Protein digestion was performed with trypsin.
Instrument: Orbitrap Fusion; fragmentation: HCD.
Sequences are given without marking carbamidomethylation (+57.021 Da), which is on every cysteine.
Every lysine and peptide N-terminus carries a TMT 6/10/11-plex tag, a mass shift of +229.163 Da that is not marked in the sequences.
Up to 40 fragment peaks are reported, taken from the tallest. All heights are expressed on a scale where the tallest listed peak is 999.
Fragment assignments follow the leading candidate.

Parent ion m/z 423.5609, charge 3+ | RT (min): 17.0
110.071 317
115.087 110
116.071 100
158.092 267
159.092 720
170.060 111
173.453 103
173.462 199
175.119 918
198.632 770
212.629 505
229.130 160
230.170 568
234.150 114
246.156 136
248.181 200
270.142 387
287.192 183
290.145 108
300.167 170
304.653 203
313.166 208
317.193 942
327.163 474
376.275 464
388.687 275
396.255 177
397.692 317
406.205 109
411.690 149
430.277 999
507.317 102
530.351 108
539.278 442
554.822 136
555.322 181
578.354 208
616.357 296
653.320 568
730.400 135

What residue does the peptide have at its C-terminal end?
R, arginine.

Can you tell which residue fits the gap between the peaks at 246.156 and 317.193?
The separation is 71.037, consistent with alanine (A) at residue mass 71.037.

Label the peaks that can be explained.
175.119 y1, 246.156 y2, 317.193 y3, 430.277 y4, 616.357 y5, 730.400 y6, 287.192 b1, 212.629 b2(2+), 539.278 b3, 270.142 b3(2+), 653.320 b4, 327.163 b4(2+), 158.092 y1-NH3, 229.130 y2-NH3, 300.167 y3-NH3, 411.690 b5-NH3(2+), 396.255 a2, 110.071 Imm-H, 159.092 Imm-W, 230.170 whole tag

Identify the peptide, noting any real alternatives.
1. GHDNWLAAR [confident]